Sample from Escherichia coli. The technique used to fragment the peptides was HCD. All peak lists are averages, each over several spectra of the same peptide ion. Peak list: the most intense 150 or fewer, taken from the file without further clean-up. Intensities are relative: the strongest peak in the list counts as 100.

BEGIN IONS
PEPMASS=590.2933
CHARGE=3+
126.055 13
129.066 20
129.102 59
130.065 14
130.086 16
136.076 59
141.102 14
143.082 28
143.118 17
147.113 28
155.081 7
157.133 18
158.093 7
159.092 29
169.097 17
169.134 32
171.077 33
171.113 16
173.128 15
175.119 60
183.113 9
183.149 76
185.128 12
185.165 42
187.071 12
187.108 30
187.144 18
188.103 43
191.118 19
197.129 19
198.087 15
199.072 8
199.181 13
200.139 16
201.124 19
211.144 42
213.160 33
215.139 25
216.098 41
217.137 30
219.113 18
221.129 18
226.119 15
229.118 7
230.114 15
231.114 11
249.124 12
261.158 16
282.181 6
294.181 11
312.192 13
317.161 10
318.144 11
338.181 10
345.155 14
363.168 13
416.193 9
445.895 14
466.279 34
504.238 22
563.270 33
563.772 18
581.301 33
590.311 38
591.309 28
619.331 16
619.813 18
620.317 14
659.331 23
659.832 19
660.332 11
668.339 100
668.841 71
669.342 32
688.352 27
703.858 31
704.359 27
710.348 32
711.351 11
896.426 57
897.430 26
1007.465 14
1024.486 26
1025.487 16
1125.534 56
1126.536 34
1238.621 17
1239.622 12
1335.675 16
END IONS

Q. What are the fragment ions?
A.
175.119	y1
338.181	y2
466.279	y3
581.301	y4
710.348	y5
896.426	y6
1024.486	y7
1125.534	y8
563.270	y8(2+)
1238.621	y9
619.813	y9(2+)
1335.675	y10
668.339	y10(2+)
703.858	y11(2+)
216.098	b2
363.168	b3
158.093	y1-NH3
1007.465	y7-NH3
504.238	y7-NH3(2+)
659.331	y10-H2O(2+)
198.087	b2-H2O
199.072	b2-NH3
345.155	b3-H2O
416.193	b4-H2O
188.103	a2
141.102	int AP-CO
169.097	int AP
183.149	int PL-CO
187.144	int LT-CO
191.118	int FA-CO
197.129	int LT-H2O
211.144	int PL
215.139	int LT
219.113	int FA
221.129	int TF-CO
230.114	int TQ
231.114	int TF-H2O
249.124	int TF
282.181	int APL
294.181	int PLT-H2O
312.192	int PLT
136.076	imm(Y)
159.092	imm(W)
563.772	y8(2+) M+1
620.317	y9(2+) M+1
659.832	y10-H2O(2+) M+1
660.332	y10-H2O(2+) M+2
668.841	y10(2+) M+1
669.342	y10(2+) M+2
704.359	y11(2+) M+1
711.351	y5 M+1
897.430	y6 M+1
1025.487	y7 M+1
1126.536	y8 M+1
1239.622	y9 M+1

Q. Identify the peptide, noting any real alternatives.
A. NTFAPLTQWEDKYR
Conf.: secure